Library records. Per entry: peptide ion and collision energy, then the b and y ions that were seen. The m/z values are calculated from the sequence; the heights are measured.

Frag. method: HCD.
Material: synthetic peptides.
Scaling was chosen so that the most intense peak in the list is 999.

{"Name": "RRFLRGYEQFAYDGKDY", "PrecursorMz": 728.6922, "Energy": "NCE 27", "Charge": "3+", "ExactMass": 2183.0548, "peaks": [[182.081, 366, "y1"], [297.108, 233, "y2"], [365.235, 33, "b5++"], [416.180, 33, "y7++"], [425.203, 100, "y3"], [482.225, 466, "y4"], [539.799, 100, "b8++"], [597.251, 67, "y5"], [603.828, 67, "b9++"], [677.362, 100, "b10++"], [712.881, 266, "b11++"], [760.315, 33, "y6"], [794.413, 300, "b12++"], [851.926, 999, "b13++"], [880.437, 433, "b14++"], [944.484, 200, "b15++"]]}

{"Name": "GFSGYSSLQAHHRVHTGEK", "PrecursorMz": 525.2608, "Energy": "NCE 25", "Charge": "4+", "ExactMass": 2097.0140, "peaks": [[205.097, 130, "b2"], [292.129, 30, "b3"], [482.260, 20, "y8++"], [500.599, 30, "y13+++"], [529.610, 150, "y14+++"], [550.789, 20, "y9++"], [583.964, 160, "y15+++"], [586.308, 20, "y10++"], [602.971, 300, "y16+++"], [631.982, 999, "y17+++"], [650.337, 50, "y11++"], [706.879, 40, "y12++"], [750.395, 80, "y13++"], [793.911, 200, "y14++"], [875.443, 30, "y15++"]]}

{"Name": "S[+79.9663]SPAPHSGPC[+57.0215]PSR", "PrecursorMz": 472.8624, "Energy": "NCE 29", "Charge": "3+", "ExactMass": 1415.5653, "peaks": [[175.119, 80, "y1"], [180.106, 20, "y3++"], [308.647, 250, "y5++"], [337.158, 60, "y6++"], [359.204, 370, "y3"], [380.674, 70, "y7++"], [449.203, 360, "y8++"], [497.730, 999, "y9++"], [519.234, 90, "y4"], [533.248, 370, "y10++"], [581.775, 739, "y11++"], [616.287, 220, "y5"], [625.291, 120, "y12++"], [673.309, 240, "y6"], [760.341, 370, "y7"], [897.400, 50, "y8"], [994.452, 70, "y9"]]}

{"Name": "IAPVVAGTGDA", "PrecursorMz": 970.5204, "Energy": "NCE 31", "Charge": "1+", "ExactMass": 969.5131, "peaks": [[185.128, 90, "b2"], [282.181, 330, "b3"], [363.151, 200, "y4"], [381.250, 519, "b4"], [420.173, 180, "y5"], [480.318, 779, "b5"], [491.210, 470, "y6"], [551.355, 450, "b6"], [590.278, 480, "y7"], [608.377, 160, "b7"], [709.424, 100, "b8"], [786.399, 999, "y9"], [857.436, 130, "y10"]]}

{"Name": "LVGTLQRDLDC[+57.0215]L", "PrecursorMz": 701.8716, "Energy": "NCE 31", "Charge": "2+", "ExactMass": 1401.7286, "peaks": [[132.102, 50, "y1"], [213.160, 310, "b2"], [270.181, 80, "b3"], [292.133, 230, "y2"], [371.229, 50, "b4"], [556.309, 50, "b10++"], [791.372, 140, "y6"], [883.500, 110, "b8"], [919.430, 230, "y7"], [996.584, 100, "b9"], [1032.514, 280, "y8"], [1111.611, 320, "b10"], [1133.562, 100, "y9"], [1190.583, 999, "y10"], [1271.641, 50, "b11"], [1289.652, 70, "y11"]]}

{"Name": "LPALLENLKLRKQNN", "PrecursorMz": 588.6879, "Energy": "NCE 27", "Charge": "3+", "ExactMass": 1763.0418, "peaks": [[133.061, 91, "y1"], [211.144, 212, "b2"], [282.181, 151, "b3"], [395.265, 61, "b4"], [507.314, 61, "y8++"], [564.336, 61, "y9++"], [628.857, 182, "y10++"], [685.399, 424, "y11++"], [741.941, 424, "y12++"], [777.460, 999, "y13++"], [825.986, 605, "y14++"]]}

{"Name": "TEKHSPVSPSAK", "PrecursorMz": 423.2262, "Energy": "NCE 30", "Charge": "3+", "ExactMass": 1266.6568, "peaks": [[147.113, 300, "y1"], [201.621, 80, "y4++"], [218.150, 50, "y2"], [231.098, 180, "b2"], [245.137, 90, "y5++"], [248.629, 60, "b4++"], [292.145, 190, "b5++"], [305.182, 210, "y3"], [340.672, 90, "b6++"], [343.198, 500, "y7++"], [390.206, 150, "b7++"], [402.235, 639, "y4"], [433.722, 60, "b8++"], [455.243, 50, "y9++"], [489.267, 999, "y5"], [519.291, 70, "y10++"], [583.283, 220, "b5"], [588.335, 210, "y6"], [685.388, 490, "y7"], [772.420, 60, "y8"]]}

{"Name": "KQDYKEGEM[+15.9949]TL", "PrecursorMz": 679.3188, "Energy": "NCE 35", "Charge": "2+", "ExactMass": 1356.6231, "peaks": [[132.102, 214, "y1"], [233.150, 999, "y2"], [257.161, 392, "b2"], [372.188, 713, "b3"], [380.185, 250, "y3"], [489.730, 178, "b8++"], [509.228, 143, "y4"], [535.251, 535, "b4"], [563.248, 285, "b9++"], [566.249, 71, "y5"], [613.772, 357, "b10++"], [663.346, 428, "b5"], [695.292, 143, "y6"], [792.389, 250, "b6"], [823.387, 357, "y7"], [849.410, 107, "b7"], [978.453, 464, "b8"], [986.450, 428, "y8"], [1101.477, 713, "y9"], [1125.488, 143, "b9"], [1229.535, 214, "y10"]]}

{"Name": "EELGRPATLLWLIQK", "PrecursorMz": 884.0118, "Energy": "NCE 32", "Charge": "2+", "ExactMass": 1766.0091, "peaks": [[147.113, 250, "y1"], [259.092, 70, "b2"], [275.171, 410, "y2"], [388.255, 360, "y3"], [484.264, 160, "b9++"], [501.340, 210, "y4"], [540.806, 240, "b10++"], [585.299, 140, "b5"], [633.846, 549, "b11++"], [687.419, 130, "y5"], [690.388, 280, "b12++"], [746.930, 30, "b13++"], [753.389, 30, "b7"], [754.969, 120, "y13++"], [800.503, 30, "y6"], [819.490, 40, "y14++"], [854.437, 60, "b8"], [967.521, 270, "b9"], [1014.635, 20, "y8"], [1080.605, 999, "b10"], [1182.724, 90, "y10"], [1266.684, 639, "b11"], [1379.768, 729, "b12"], [1395.847, 20, "y12"], [1492.852, 549, "b13"], [1620.911, 120, "b14"]]}

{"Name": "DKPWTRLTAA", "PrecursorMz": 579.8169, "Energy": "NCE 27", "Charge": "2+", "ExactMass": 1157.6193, "peaks": [[161.092, 40, "y2"], [244.129, 290, "b2"], [449.251, 40, "b7++"], [458.256, 809, "y8++"], [499.775, 70, "b8++"], [522.303, 140, "y9++"], [531.325, 20, "y5"], [535.293, 80, "b9++"], [632.373, 80, "y6"], [818.452, 110, "y7"], [897.494, 20, "b7"], [915.505, 999, "y8"], [998.542, 20, "b8"]]}

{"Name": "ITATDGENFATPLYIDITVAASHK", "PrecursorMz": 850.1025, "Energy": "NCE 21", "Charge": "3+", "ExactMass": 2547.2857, "peaks": [[215.139, 440, "b2"], [371.204, 102, "y3"], [387.224, 271, "b4"], [413.743, 68, "y8++"], [442.241, 102, "y4"], [502.251, 305, "b5"], [513.278, 169, "y5"], [559.272, 85, "b6"], [609.330, 119, "y11++"], [612.346, 203, "y6"], [688.315, 203, "b7"], [713.394, 372, "y7"], [714.398, 999, "y13++"], [764.922, 525, "y14++"], [800.441, 694, "y15++"], [802.358, 119, "b8"], [826.478, 152, "y8"], [873.975, 440, "y16++"], [930.996, 813, "y17++"], [941.505, 542, "y9"], [949.426, 203, "b9"], [995.518, 169, "y18++"], [1020.463, 152, "b10"], [1024.028, 863, "y19++"], [1054.589, 288, "y10"], [1081.542, 643, "y20++"], [1121.511, 322, "b11"], [1132.066, 593, "y21++"], [1167.584, 745, "y22++"], [1217.652, 237, "y11"], [1218.108, 186, "y23++"], [1331.648, 102, "b13"], [1427.789, 372, "y13"]]}